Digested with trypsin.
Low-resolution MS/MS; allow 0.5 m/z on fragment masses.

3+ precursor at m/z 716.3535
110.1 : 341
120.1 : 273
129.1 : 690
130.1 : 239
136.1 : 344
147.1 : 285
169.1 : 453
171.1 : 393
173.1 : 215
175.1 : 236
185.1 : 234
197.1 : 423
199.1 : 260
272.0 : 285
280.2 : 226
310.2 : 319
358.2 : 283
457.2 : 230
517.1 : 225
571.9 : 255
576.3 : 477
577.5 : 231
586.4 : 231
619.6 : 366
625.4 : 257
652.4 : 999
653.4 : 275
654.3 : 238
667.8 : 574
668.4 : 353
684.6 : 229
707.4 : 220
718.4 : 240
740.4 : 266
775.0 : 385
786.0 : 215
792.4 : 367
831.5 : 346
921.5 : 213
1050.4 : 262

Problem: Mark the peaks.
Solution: 129.1 -> y1-18 | 147.1 -> y1 | 171.1 -> b2-18 | 272.0 -> b3-18 | 457.2 -> y4-18 | 517.1 -> y14^3 | 576.3 -> y5 | 577.5 -> y5 iso1 | 625.4 -> y11^2 | 718.4 -> y13^2 | 775.0 -> y14^2 | 792.4 -> y7 | 831.5 -> y15^2 | 921.5 -> y8 | 1050.4 -> y9

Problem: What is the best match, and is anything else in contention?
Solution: TSTPVILEGAQEETDTRDGK (confidence 0.99)

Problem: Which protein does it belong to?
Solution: Biorientation of chromosomes in cell division protein 1-like 1 (Bod1l, E9Q6J5), residues 655 to 674.